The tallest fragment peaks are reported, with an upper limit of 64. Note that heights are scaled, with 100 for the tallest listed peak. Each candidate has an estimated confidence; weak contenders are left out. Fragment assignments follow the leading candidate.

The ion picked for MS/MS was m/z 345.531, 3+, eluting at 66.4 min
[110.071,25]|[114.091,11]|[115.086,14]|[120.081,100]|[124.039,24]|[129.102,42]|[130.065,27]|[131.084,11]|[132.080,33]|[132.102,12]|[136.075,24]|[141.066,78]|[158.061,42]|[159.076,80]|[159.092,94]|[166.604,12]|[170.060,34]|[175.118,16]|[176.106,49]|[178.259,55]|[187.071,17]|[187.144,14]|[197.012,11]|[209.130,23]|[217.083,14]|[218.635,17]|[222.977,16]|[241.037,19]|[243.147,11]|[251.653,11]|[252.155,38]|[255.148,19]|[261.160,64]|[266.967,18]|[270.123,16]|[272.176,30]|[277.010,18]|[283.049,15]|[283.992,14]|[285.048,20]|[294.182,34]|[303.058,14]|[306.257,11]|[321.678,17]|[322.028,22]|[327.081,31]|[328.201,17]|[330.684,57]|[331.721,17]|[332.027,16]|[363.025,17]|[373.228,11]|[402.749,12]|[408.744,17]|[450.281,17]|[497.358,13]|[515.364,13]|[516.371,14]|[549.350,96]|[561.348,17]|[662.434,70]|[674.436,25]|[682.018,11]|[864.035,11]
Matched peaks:
y2 +KF: 294.18
y3 +R: 450.28
y4 +V: 549.35
y5 +L: 662.43
y5^2+: 331.72
b2 +GE: 187.07
a2: 159.08
int LVRK: 497.36
imm(F): 120.08
imm(W): 159.09
First choice: GEWLVRKF - high
Chemical formula: C50H75N13O11
Monoisotopic mass: 1033.5709 Da
Matched intensity: 30%
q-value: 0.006
Taxon: Homo sapiens
Order not shown by the fragments: G1-E2, K7-F8

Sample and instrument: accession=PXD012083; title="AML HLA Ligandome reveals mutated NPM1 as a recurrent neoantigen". The sample was sourced from Homo sapiens. Sample details: clinical group: acute myeloid leukemia; extract: HLA-bound peptides (immunoprecipitation). The workflow contained no protease digestion step. Peptide fragmentation: HCD.